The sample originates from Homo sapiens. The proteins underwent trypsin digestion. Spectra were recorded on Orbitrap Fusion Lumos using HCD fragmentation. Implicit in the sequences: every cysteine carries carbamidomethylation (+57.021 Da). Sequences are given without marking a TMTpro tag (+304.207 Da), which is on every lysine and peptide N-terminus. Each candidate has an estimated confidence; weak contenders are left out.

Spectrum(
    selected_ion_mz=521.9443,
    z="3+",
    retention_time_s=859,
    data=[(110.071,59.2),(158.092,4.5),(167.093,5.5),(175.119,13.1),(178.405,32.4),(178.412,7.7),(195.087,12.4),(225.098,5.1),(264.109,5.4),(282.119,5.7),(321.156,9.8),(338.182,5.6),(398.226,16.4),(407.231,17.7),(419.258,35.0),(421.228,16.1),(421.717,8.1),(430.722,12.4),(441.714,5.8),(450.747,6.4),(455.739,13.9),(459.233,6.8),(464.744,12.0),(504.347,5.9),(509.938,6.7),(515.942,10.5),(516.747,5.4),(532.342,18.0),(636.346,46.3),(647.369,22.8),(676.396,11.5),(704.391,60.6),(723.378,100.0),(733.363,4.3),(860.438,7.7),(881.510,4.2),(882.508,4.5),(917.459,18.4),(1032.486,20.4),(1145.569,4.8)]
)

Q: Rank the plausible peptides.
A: NLN[Deamidated]GHSIGQYR
Match probability: 0.99

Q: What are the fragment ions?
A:
m/z 110.071: imm(H)
m/z 158.092: y1-NH3
m/z 167.093: internal-GH-CO
m/z 175.119: y1
m/z 195.087: internal-GH
m/z 225.098: internal-HS
m/z 264.109: internal-GHS-H2O
m/z 282.119: internal-GHS
m/z 321.156: y2-NH3
m/z 338.182: y2
m/z 419.258: b1
m/z 421.228: b5++
m/z 421.717: y7-H2O++
m/z 430.722: y7++
m/z 455.739: b6-H2O++
m/z 459.233: y8++
m/z 464.744: b6++
m/z 504.347: a2
m/z 515.942: p-H2O+++
m/z 516.747: y9++
m/z 532.342: b2
m/z 636.346: y5
m/z 647.369: b3
m/z 676.396: a4
m/z 704.391: b4
m/z 723.378: y6
m/z 860.438: y7
m/z 917.459: y8
m/z 1032.486: y9
m/z 1145.569: y10

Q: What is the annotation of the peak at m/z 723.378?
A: m/z 723.378 = y6; the last 6 residues (SIGQYR), charge 1+.

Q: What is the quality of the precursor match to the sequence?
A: m/z (calc) = 521.9448; error = -1.0 ppm.

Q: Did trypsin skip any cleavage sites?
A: No.